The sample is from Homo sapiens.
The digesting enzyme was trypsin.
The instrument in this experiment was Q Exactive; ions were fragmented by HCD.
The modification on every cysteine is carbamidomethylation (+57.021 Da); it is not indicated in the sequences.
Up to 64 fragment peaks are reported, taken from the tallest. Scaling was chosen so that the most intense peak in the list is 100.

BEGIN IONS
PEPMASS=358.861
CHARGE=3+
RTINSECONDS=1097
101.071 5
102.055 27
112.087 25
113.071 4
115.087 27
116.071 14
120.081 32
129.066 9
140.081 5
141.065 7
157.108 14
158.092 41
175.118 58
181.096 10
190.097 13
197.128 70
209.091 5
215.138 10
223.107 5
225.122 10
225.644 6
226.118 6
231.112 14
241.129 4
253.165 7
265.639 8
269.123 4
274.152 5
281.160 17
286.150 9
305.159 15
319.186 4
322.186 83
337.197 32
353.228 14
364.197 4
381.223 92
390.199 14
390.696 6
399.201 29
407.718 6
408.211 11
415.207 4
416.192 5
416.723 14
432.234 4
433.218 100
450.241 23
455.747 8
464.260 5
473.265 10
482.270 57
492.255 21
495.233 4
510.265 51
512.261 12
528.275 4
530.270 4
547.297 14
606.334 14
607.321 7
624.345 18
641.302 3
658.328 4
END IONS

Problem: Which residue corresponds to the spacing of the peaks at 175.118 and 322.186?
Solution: They sit 147.068 apart, and that matches phenylalanine (F) (residue mass 147.068).

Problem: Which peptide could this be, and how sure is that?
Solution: ELREPQFR
Est. probability: 0.99

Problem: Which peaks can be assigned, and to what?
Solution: 433.218 = y3-NH3, 381.223 = b3-H2O, 322.186 = y2, 175.118 = y1, 510.265 = b4-H2O, 158.092 = y1-NH3, 120.081 = Imm-F, 102.055 = a1, 112.087 = Imm-R-NH3, 450.241 = y3, 305.159 = y2-NH3, 157.108 = y1-H2O, 416.723 = y6^2, 547.297 = y4, 408.211 = y6-NH3^2, 215.138 = a2, 225.122 = b2-H2O, 473.265 = y7^2, 286.150 = int. RE, 265.639 = y4-NH3^2, 607.321 = b5-H2O, 407.718 = y6-H2O^2, 226.118 = y5^3, 464.260 = y7-H2O^2, 101.071 = Imm-Q, 274.152 = y4^2, 530.270 = y4-NH3, 658.328 = y5-H2O, 432.234 = y3-H2O, 528.275 = b4